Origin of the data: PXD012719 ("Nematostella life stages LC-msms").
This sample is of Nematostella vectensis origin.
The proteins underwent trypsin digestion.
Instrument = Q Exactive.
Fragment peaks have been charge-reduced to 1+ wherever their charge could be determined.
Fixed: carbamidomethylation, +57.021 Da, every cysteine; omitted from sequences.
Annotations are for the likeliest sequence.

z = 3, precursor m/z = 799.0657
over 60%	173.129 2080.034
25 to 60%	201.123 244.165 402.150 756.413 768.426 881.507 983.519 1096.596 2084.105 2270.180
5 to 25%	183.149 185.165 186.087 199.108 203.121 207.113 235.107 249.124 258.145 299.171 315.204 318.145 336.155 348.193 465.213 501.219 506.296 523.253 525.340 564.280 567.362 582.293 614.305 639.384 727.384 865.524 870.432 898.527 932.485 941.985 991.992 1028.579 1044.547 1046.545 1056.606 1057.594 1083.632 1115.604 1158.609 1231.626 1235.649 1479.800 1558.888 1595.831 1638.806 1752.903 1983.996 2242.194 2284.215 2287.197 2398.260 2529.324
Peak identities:
207.113,a2
235.107,b2
244.165,y2
315.204,y3
318.145,b3-H2O
336.155,b3
348.193,TFV internal
465.213,b4-H2O
525.340,y5
564.280,b5-H2O
582.293,b5
639.384,y6
768.426,y7
881.507,y8
1028.579,y9
1115.604,y10
Putative IDs:
1. SFTFVIDDPSGNSFIENPLAPK (99%)
Formula: C110H163N25O35
Calculated monoisotopic mass: 2394.1743 Da
Precursor error: +0.4 ppm
Explained intensity: 25%
Organism: Nematostella vectensis
Order not fixed by the main ion series: S1-F2, F4-V5, I6-N12, P18-L19, P21-K22